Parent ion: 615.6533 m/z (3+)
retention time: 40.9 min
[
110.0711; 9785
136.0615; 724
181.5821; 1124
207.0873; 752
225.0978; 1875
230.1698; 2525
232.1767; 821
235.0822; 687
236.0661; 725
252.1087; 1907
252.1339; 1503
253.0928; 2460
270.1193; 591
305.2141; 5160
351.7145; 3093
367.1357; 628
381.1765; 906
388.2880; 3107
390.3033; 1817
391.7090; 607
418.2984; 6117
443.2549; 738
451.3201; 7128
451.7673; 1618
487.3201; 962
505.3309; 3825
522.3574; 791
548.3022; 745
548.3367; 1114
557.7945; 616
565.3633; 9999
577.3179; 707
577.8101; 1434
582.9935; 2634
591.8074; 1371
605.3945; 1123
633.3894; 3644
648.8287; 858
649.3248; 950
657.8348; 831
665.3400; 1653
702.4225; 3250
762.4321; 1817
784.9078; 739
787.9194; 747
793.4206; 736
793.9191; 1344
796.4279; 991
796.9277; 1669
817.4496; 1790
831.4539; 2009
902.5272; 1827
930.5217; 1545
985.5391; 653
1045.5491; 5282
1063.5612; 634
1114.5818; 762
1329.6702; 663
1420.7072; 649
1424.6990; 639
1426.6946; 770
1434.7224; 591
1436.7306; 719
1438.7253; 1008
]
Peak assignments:
y1	451.3201
y2	565.3633
y3	702.4225
y3++	351.7145
y4	817.4496
b1	418.2984
b2	505.3309
b3	633.3894
b4	762.4321
y2-NH3	548.3367
y6-H3PO4	985.5391
y7-H3PO4	1114.5818
y7-H3PO4++	557.7945
y9-H3PO4	1329.6702
y9-H3PO4++	665.3400
b2-H2O	487.3201
b5-H3PO4	831.4539
b6-H3PO4	930.5217
b7-H3PO4	1045.5491
b8-H3PO4++	591.8074
b9-H3PO4++	648.8287
a1	390.3033
a3	605.3945
parent-H3PO4+++	582.9935
int(DH-CO)	225.0978
int(HN)	252.1087
int(DH)	253.0928
int(DHN)	367.1357
H immonium	110.0711
cleaved tag	305.2141
b9-H3PO4++ isotope	649.3248
Candidate: [TMTpro]-LSQES[Phospho]VDHNK[TMTpro]
P(correct): 0.99
Chemical formula: C63[13C]14H128N17[15N]4O28P; Precursor mass error: +2.9 ppm; Matched intensity: 72%; Backbone bonds with an ion: 8 of 9; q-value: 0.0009; Protein match: Actin-related protein, putative (PF3D7_0719300, Q8IBQ9); Precursor neutral mass: 1843.938 Da

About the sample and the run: Species: Plasmodium falciparum 3D7. Recorded for this sample: strain: 3D7; material: schizonts; treatment: compound 2 for 2 h then washout for 15 min; extract: phosphopeptides (SMOAC TiO2 and Fe-NTA), high pH reversed-phase fraction; tmt mix: PKG-GFP control, pkg T695A and pkg T695E lines (rapamycin treated), 3 biological x 2 technical replicates; fraction: 4. Proteins were proteolysed with trypsin. Acquisition: HCD on Orbitrap Eclipse.